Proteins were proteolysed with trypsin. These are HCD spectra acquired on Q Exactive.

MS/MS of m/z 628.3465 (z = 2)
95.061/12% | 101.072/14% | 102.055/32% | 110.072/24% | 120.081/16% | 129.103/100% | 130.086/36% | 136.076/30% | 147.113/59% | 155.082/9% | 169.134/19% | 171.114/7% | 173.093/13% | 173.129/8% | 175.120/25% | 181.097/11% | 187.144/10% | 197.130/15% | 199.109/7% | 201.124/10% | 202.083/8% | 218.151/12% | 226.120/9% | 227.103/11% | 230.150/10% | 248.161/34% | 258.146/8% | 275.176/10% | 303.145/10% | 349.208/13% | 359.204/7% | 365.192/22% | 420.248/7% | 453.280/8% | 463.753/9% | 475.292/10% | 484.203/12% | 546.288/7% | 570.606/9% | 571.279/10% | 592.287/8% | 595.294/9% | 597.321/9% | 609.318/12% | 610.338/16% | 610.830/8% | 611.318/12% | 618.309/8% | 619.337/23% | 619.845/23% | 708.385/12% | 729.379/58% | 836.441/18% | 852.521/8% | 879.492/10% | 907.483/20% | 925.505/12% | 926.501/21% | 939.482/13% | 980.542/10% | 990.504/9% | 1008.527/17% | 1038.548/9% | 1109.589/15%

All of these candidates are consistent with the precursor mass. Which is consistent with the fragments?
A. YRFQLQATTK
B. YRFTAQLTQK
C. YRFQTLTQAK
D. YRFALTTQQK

Result: A, YRFQLQATTK.

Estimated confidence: 99%
What each peak is:
imm. Q: 101.072
imm. F: 120.081
y1-H2O: 129.103
y1-NH3: 130.086
imm. Y: 136.076
y1: 147.113
y2-H2O: 230.150
y2: 248.161
b2-NH3: 303.145
y3: 349.208
y4: 420.248
b9-H2O^2: 546.288
b4: 595.294
precursor-H2O^2: 619.337
b5: 708.385
b6: 836.441
b7: 907.483
b8-H2O: 990.504
b8: 1008.527
b9: 1109.589